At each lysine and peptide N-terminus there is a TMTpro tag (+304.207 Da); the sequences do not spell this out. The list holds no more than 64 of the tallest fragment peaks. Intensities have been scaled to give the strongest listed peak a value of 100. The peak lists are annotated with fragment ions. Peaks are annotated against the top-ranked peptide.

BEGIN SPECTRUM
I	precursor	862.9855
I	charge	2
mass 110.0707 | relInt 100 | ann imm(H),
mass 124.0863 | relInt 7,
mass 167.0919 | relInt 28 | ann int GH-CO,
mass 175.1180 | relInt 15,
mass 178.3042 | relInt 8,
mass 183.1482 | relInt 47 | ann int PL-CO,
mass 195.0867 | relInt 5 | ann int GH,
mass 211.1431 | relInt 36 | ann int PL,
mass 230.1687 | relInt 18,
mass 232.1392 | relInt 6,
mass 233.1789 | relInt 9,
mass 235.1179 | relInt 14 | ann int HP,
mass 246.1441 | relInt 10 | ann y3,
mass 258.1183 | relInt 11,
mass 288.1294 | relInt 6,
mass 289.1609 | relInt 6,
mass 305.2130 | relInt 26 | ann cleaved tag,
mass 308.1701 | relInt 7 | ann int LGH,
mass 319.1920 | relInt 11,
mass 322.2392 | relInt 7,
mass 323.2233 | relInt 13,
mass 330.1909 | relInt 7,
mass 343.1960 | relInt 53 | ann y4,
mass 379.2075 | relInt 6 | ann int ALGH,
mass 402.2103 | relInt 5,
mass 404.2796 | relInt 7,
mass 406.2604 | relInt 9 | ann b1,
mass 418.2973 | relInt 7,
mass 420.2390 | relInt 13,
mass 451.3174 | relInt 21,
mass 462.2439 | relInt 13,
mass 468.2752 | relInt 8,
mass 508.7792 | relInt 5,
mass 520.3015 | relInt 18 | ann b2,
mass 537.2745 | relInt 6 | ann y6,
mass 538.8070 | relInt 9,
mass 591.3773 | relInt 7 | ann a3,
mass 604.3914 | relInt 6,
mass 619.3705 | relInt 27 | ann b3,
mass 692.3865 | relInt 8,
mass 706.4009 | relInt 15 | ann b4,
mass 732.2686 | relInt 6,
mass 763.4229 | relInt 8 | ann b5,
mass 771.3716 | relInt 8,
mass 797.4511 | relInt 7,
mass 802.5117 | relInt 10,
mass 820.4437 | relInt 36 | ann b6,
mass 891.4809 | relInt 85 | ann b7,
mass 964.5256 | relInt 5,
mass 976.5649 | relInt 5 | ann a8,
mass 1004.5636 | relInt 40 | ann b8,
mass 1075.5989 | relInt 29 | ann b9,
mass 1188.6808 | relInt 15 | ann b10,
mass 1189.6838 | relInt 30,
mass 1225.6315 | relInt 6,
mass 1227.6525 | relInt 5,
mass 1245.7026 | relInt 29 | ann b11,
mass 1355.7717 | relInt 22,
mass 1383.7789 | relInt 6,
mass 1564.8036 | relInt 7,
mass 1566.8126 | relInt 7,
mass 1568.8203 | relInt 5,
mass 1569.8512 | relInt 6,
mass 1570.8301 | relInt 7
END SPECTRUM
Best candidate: TNVSGGAIALGHPLGG
How sure: 99%
Other candidates: none in contention
Elemental formula: C69[13C]7H126N20[15N]2O23; Matched intensity: 65%; Backbone bonds with an ion: 13 of 15; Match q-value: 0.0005; Peptide ends: one end was not made by the enzyme

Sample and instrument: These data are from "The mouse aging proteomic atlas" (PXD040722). Sample origin: Mus musculus. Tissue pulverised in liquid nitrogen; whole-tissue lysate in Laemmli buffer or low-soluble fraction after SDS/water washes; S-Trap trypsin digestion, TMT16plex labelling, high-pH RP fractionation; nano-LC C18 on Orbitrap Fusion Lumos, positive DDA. Sample conditions: strain: C57BL/6J; genotype: wild type; mixed in run: ages 6, 15, 24 and 30 months. enzyme=trypsin. Tandem mass spectra were obtained on Orbitrap Fusion Lumos.